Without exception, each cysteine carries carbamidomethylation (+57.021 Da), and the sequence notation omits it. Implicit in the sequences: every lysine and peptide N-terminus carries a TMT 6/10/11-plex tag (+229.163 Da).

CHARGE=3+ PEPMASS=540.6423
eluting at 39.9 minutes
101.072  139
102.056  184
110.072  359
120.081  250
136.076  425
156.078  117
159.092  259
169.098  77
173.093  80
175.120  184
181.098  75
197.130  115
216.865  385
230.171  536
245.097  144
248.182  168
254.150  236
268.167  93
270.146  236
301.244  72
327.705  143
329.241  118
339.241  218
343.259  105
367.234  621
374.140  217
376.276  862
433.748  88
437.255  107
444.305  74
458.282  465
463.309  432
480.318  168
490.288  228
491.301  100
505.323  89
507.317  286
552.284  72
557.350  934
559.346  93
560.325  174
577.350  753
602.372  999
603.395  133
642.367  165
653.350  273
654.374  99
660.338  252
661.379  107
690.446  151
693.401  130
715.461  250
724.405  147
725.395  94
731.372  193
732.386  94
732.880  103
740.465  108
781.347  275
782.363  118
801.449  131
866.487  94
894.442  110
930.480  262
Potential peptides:
1. LDVPM[Oxidation]ELNSK (prob. 0.99)
Mods: oxidation on M5
Bonds covered: 8 of 9
Neutral mass: 1618.905 Da
Residues the ladder does not order: P4-M5
Interpreted peaks:
557.350 → b3
376.276 → y1
577.350 → y3
230.171 → intact tag
458.282 → b2
463.309 → y2
930.480 → b6
374.140 → int. PM[Oxidation]E
102.056 → E immonium
560.325 → y3-NH3
690.446 → y4
801.449 → b5
343.259 → b1
866.487 → b6-CH4SO
559.346 → y3-H2O

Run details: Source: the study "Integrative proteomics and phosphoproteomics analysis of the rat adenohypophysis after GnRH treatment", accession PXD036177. This one is from Rattus norvegicus. Conditions of this sample: material: adenohypophysis; multiplexed conditions: negative control and GnRH (gonadorelin) treated. Cleavage enzyme: trypsin. Spectra from Q Exactive HF, fragmentation method HCD.